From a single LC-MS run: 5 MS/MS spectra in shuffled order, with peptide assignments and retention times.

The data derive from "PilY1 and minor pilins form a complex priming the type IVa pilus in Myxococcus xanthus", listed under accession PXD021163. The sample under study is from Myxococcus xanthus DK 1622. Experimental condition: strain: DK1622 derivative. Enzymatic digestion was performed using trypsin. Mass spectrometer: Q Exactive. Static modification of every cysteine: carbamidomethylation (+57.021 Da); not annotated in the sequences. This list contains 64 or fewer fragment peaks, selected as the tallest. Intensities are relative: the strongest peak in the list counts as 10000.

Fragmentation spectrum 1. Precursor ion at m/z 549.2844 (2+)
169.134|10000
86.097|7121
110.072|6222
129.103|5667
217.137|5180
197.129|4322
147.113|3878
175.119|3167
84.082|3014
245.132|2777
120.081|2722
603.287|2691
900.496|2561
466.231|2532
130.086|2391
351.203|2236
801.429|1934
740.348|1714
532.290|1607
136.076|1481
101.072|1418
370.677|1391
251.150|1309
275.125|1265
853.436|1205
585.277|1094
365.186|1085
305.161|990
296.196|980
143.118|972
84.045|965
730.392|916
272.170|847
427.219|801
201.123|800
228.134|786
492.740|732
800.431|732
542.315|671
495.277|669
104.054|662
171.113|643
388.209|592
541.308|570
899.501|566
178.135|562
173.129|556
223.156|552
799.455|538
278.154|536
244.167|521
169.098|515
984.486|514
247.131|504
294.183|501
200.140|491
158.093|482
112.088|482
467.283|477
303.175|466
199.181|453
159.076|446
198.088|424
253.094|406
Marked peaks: 86.097 -> immonium L/I, 110.072 -> immonium H, 129.103 -> y1-H2O, 217.137 -> a2, 147.113 -> y1, 84.082 -> immonium K-NH3, 245.132 -> b2, 120.081 -> immonium F, 603.287 -> y5, 466.231 -> y4, 130.086 -> y1-NH3, 351.203 -> y3, 740.348 -> y6, 370.677 -> y6²⁺, 251.150 -> int. LH, 275.125 -> int. HH, 853.436 -> y7, 427.219 -> y7²⁺, 492.740 -> y8²⁺, 495.277 -> b4, 104.054 -> immonium M, 388.209 -> int. LHH, 223.156 -> int. LH-CO, 247.131 -> int. HH-CO, 294.183 -> y2, 467.283 -> a4, 253.094 -> int. HN[+0.9840]
Matches:
1. LMLHHN[+0.9840]GFK | secure, 99%
Eluted at 22.7 min

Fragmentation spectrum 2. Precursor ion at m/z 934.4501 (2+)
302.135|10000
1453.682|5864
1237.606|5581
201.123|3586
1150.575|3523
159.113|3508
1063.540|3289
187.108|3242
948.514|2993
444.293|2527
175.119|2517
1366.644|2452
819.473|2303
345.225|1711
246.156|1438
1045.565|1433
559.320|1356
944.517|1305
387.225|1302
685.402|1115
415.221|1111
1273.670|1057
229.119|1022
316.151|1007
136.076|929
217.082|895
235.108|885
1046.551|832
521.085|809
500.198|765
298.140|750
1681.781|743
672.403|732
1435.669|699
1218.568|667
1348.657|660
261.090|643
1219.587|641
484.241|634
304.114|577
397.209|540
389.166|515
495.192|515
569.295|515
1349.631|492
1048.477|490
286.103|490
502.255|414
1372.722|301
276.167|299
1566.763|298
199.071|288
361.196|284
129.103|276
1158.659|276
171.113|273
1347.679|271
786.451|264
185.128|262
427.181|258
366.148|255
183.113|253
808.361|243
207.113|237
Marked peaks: 302.135 -> b3, 1453.682 -> y13, 1237.606 -> y11, 201.123 -> int. IS, 1150.575 -> y10, 159.113 -> a2, 1063.540 -> y9, 187.108 -> b2, 948.514 -> y8, 444.293 -> y4, 175.119 -> y1, 1366.644 -> y12, 819.473 -> y7, 345.225 -> y3, 246.156 -> y2, 559.320 -> y5, 387.225 -> a4, 415.221 -> b4, 229.119 -> int. DI, 316.151 -> int. DIS, 217.082 -> int. SE, 298.140 -> int. DIS-H2O, 1681.781 -> y15, 672.403 -> y6, 1435.669 -> y13-H2O, 1219.587 -> y11-H2O, 484.241 -> b5-H2O, 304.114 -> int. SES, 397.209 -> b4-H2O, 1349.631 -> y12-NH3, 286.103 -> int. SES-H2O, 502.255 -> b5, 1566.763 -> y14, 199.071 -> int. SE-H2O, 171.113 -> int. VA, 183.113 -> int. IS-H2O
Matches:
1. SVDISESSN[+0.9840]EFLDVVAR | secure, 99%
Eluted at 73.8 min

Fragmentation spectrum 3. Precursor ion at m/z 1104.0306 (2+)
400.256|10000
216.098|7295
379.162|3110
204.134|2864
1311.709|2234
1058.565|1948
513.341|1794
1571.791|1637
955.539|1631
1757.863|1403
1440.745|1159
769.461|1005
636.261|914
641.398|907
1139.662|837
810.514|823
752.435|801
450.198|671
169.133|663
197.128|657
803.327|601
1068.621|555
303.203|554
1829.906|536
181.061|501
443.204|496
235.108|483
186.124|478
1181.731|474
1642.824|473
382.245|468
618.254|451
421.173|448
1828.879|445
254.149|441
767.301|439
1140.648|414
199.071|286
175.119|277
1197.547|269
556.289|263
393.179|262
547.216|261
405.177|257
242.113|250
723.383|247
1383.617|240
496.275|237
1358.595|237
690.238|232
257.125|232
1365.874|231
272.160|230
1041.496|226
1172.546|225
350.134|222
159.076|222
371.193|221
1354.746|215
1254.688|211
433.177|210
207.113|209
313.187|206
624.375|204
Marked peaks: 400.256 -> y4, 216.098 -> b2, 379.162 -> b3, 204.134 -> y2, 1311.709 -> y12, 513.341 -> y5, 1571.791 -> y14, 955.539 -> y8, 1757.863 -> y16, 1440.745 -> y13, 769.461 -> y7, 636.261 -> b6, 641.398 -> y6, 1139.662 -> y10, 752.435 -> y7-NH3, 450.198 -> b4, 169.133 -> int. PV-CO, 197.128 -> int. PV, 1068.621 -> y9, 303.203 -> y3, 443.204 -> int. WQQ, 235.108 -> int. YA, 186.124 -> y2-H2O, 1642.824 -> y15, 382.245 -> y4-H2O, 618.254 -> b6-H2O, 421.173 -> int. YAN[+0.9840]A, 1828.879 -> y17, 254.149 -> int. PVG, 767.301 -> b7, 199.071 -> b2-NH3, 556.289 -> int. LWQQ, 547.216 -> b5-H2O, 257.125 -> int. QQ, 350.134 -> int. YAN[+0.9840], 1254.688 -> y11, 433.177 -> b4-NH3, 207.113 -> int. YA-CO, 624.375 -> y6-NH3
Matches:
1. SQYAN[+0.9840]AMEGDALWQQLPVGK | secure, 99%
Eluted at 85.1 min

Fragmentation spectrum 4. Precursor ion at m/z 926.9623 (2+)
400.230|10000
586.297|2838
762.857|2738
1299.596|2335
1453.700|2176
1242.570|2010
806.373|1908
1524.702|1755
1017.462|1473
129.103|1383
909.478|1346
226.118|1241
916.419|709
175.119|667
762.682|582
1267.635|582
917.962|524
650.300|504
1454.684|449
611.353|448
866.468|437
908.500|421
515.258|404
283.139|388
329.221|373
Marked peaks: 400.230 -> y4, 586.297 -> y6, 1299.596 -> y15, 1453.700 -> b16, 1242.570 -> y14, 806.373 -> y18²⁺, 1017.462 -> y11, 226.118 -> int. PQ, 916.419 -> y10, 175.119 -> y1, 1267.635 -> b14, 917.962 -> prec-H2O²⁺, 650.300 -> y15²⁺, 611.353 -> b6, 515.258 -> y5, 283.139 -> int. PQG, 329.221 -> b3
Matches:
1. KISPQGPGATSAGDAN[+0.9840]AGPR | secure, 99%
Eluted at 17.6 min

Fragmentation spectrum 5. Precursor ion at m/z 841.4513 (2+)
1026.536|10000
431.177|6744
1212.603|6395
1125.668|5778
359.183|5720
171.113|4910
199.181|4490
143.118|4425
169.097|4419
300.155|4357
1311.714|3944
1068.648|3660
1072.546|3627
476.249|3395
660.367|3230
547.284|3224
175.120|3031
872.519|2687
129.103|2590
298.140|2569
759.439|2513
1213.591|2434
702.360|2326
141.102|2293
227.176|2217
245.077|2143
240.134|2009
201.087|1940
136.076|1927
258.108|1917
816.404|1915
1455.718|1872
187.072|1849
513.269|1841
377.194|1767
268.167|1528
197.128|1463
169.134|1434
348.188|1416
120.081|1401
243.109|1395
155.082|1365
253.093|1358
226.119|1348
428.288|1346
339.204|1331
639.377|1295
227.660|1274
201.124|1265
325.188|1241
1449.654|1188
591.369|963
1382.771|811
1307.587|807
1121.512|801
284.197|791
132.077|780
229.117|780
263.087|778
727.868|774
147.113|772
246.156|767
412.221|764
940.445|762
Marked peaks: 1125.668 -> y13, 171.113 -> b2, 143.118 -> a2, 300.155 -> b3, 1311.714 -> y15, 1068.648 -> y12, 476.249 -> y6, 660.367 -> y8, 547.284 -> y7, 872.519 -> y10, 129.103 -> y1-H2O, 759.439 -> y9, 258.108 -> int. EAG, 348.188 -> y4, 1382.771 -> y16, 284.197 -> int. VIA, 147.113 -> y1
Matches:
1. AVEAGEGPVLVIAGAGSGK | probable, 90%
Eluted at 62.2 min